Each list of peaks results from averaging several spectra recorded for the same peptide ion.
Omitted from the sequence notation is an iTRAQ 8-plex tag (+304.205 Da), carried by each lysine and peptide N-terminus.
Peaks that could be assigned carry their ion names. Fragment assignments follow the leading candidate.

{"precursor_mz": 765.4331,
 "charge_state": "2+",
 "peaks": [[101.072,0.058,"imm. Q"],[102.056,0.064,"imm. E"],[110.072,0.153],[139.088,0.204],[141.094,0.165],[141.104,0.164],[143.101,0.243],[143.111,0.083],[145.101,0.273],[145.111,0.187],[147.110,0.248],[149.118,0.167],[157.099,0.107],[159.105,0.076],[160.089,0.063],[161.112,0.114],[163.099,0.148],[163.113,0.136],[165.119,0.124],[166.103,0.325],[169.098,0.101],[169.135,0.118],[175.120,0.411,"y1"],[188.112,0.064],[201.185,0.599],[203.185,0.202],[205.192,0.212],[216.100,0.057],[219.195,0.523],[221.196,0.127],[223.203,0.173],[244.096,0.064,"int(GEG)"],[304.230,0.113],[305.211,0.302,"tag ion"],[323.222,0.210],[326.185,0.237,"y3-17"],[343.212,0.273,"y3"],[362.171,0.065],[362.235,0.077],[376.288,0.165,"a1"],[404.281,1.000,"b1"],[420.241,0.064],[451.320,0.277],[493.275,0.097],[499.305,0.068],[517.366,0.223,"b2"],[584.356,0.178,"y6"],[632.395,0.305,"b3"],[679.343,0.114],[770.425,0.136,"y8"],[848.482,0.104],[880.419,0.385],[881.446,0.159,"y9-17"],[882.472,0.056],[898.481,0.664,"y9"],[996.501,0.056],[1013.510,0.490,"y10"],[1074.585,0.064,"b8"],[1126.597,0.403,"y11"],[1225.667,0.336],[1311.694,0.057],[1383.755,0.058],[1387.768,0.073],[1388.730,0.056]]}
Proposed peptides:
1. VIN[Deamidated]QGEGAIPAR [confident, 99%]
Calculated mass: 1528.8516 Da; Protein: FKBP-type 22 kDa peptidyl-prolyl cis-trans isomerase (fklB, P0A9L3); Protein positions: 108-119; Taxon: Escherichia coli; Residues the ladder does not order: G5-E6, G7-A8, P10-A11

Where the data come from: The sample comes from Escherichia coli. Fragmentation technique: HCD.